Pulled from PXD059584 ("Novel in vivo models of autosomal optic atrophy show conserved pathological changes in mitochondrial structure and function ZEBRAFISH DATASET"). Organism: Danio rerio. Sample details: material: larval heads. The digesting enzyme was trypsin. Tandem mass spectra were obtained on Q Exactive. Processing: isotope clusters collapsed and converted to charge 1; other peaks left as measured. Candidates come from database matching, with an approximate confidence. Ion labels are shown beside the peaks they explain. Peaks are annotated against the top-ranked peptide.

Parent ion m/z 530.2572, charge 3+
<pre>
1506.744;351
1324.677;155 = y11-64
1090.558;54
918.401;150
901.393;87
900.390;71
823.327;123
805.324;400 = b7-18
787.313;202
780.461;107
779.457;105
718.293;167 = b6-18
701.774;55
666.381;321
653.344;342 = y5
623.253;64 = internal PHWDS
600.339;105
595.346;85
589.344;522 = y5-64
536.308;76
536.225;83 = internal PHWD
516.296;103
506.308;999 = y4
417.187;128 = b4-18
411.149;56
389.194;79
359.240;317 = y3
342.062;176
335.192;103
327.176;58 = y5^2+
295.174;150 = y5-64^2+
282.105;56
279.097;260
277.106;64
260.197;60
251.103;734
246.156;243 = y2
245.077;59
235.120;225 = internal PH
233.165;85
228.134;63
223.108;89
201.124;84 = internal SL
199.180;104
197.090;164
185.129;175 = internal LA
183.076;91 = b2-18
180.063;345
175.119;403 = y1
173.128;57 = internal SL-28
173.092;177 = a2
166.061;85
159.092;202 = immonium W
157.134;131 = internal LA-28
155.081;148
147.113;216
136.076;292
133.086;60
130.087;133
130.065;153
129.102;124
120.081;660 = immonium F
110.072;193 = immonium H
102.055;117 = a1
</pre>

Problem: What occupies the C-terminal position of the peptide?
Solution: Arginine, symbol R.

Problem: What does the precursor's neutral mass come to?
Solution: That works out to 1587.750 Da: (m/z − 1.00728) × 3.

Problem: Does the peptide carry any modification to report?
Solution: Yes (oxidation on M9).

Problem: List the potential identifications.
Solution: EAPHWDSLM[+15.9949]FLAR (confident)

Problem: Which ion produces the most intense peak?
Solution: You are looking at y4 at m/z 506.308, which corresponds to the last 4 residues (FLAR), charge 1+.

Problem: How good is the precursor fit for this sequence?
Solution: Taking 530.2574 as the calculated m/z, the error equals -0.4 ppm.

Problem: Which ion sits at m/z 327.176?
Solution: Peak m/z 327.176 -> y5^2+: the last 5 residues (MFLAR), charge 2+.

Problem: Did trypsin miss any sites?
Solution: Zero missed sites.